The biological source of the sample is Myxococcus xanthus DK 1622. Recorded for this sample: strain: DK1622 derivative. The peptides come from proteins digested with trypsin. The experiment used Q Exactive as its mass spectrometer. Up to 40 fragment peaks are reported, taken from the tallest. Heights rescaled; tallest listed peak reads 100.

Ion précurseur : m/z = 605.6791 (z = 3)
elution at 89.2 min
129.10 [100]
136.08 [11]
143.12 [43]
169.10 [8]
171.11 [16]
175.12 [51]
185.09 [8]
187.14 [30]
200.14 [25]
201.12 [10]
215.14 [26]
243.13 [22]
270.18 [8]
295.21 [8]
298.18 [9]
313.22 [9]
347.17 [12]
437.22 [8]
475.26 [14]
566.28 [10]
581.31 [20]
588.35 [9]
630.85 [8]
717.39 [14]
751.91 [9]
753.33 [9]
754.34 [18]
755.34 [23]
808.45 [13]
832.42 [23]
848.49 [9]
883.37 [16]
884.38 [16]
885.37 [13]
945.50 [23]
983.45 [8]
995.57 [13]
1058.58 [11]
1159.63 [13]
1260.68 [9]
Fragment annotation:
175.12	y1 +R
347.17	y3 +GD
475.26	y4 +K
588.35	y5 +L
717.39	y6 +E
832.42	y7 +D
945.50	y8 +L
1058.58	y9 +L
1159.63	y10 +T
1260.68	y11 +T
630.85	y11²⁺
751.91	y13²⁺ +EL
808.45	y14²⁺ +L
200.14	b2 +AK
313.22	b3 +L
295.21	b3-H2O
Shortlist:
1) AKLELTTLLDELKGDR (0.99)
Modifications: none | Formula: C79H139N21O27 | Calculated mass: 1814.0149 Da | Precursor mass error: +0.3 ppm | Matched intensity: 36% | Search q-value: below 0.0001 | From protein: BatB protein (batB, Q1D0M3) | Residues: 119-134 | Neutral mass: 1814.015 Da